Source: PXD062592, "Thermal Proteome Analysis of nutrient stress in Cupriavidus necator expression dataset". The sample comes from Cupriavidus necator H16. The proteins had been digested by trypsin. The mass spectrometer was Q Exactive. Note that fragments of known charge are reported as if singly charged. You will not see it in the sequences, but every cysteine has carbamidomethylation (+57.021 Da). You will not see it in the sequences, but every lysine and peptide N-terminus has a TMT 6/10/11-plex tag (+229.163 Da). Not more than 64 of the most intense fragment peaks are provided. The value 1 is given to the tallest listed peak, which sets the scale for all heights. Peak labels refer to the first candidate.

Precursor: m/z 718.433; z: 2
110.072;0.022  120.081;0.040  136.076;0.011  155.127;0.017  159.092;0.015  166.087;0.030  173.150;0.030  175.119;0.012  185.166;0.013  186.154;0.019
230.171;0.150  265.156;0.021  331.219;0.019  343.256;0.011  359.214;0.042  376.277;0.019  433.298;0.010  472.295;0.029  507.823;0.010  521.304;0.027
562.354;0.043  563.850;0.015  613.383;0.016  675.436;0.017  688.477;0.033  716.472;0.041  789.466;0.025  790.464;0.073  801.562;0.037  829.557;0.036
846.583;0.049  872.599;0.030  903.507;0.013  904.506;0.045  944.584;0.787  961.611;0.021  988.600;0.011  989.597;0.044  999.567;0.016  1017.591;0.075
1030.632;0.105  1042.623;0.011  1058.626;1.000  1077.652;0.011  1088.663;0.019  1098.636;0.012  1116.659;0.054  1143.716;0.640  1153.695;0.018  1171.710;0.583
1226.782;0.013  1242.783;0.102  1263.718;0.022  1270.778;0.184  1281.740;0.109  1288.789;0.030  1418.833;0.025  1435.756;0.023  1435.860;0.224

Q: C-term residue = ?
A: The residue is phenylalanine (F).

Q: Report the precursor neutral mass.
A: The calculation (m/z − 1.00728) × 2 returns 1434.851 Da.

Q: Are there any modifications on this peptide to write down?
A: No, nothing to report.

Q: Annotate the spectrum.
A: 166.087: y1; 265.156: y2; 1077.652: y7; 359.214: b1; 716.472: b2; 829.557: b3; 944.584: b4; 1058.626: b5; 1171.710: b6; 1270.778: b7; 521.304: b5-NH3²⁺; 1153.695: b6-H2O; 331.219: a1; 688.477: a2; 801.562: a3; 1030.632: a5; 1143.716: a6; 1242.783: a7; 1435.860: p; 120.081: F immonium; 230.171: intact tag

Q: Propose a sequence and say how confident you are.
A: EKLDNLVF (confident)